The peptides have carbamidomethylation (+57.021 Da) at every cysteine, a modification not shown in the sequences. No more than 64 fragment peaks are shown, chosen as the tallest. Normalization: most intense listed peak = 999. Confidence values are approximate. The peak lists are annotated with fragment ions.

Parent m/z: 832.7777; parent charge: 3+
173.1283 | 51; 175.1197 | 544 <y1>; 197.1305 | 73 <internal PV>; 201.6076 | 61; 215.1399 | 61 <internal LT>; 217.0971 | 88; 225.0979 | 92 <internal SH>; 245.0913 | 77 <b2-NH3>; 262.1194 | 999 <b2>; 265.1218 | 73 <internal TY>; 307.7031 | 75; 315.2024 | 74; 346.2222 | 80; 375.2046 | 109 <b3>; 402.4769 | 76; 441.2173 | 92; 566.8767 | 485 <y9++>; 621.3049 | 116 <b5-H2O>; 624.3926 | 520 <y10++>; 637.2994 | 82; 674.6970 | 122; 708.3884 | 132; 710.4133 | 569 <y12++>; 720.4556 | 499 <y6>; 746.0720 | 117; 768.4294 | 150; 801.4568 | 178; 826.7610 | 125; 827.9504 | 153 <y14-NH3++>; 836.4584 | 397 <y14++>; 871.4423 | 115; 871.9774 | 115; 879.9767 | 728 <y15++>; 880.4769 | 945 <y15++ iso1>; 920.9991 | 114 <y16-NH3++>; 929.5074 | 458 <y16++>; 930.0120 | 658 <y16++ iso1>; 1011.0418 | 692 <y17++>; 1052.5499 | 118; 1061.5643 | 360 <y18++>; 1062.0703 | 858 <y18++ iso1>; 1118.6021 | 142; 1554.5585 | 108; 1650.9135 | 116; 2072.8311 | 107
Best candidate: FNLTYVSHDGDDKKRPVIVHR
Estimated confidence: 99%
Alternative assignments: none
Modifications: none
Theoretical neutral mass: 2495.3033 Da
Backbone bonds with an ion: 11 of 20
Order taken from the database: F1-N2, H8-D9, G10-D11, K13-R15, P16-H20

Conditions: In terms of species, the sample is from Homo sapiens. Conditions of this sample: material: cultured colon cancer cells; method: Q Exactive LC-MS/MS. The digestion used trypsin. The spectra were recorded with HCD fragmentation.